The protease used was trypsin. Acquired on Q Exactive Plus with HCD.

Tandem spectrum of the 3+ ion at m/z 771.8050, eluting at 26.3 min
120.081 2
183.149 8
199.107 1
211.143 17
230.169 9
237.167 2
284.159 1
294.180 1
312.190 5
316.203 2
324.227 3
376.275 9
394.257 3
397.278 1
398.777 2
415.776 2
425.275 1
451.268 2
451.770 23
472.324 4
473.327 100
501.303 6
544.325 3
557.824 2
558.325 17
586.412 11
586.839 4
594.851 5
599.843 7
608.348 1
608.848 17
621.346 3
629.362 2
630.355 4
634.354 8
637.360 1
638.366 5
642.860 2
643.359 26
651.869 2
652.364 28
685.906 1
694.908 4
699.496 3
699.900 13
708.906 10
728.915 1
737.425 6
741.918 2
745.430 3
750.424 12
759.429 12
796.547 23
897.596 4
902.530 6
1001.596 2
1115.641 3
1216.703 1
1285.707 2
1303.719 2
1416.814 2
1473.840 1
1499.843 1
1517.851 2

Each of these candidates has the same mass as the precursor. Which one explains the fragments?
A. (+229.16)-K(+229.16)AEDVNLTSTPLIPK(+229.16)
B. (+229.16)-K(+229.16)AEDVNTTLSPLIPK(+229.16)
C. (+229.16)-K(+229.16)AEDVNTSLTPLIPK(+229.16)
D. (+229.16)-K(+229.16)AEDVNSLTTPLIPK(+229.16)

C - (+229.16)-K(+229.16)AEDVNTSLTPLIPK(+229.16).

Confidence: near certain
Marked peaks: 183.149 [PL-CO internal], 199.107 [TP internal], 211.143 [PL internal], 230.169 [cleaved tag], 237.167 [y_2(2+)], 294.180 [LTP-H2O internal], 312.190 [LTP internal], 324.227 [PLI internal], 376.275 [y_1], 394.257 [b_3(2+)], 398.777 [y_5(2+)], 425.275 [LTPL internal], 451.770 [b_4(2+)], 473.327 [y_2], 501.303 [b_5(2+)], 558.325 [b_6(2+)], 586.412 [y_3], 599.843 [b_7-H2O(2+)], 608.848 [b_7(2+)], 643.359 [b_8-H2O(2+)], 652.364 [b_8(2+)], 699.496 [y_4], 699.900 [b_9-H2O(2+)], 708.906 [b_9(2+)], 750.424 [b_10-H2O(2+)], 759.429 [b_10(2+)], 796.547 [y_5], 897.596 [y_6], 902.530 [b_4], 1001.596 [b_5], 1115.641 [b_6], 1285.707 [b_8-H2O], 1303.719 [b_8], 1416.814 [b_9], 1499.843 [b_10-H2O], 1517.851 [b_10]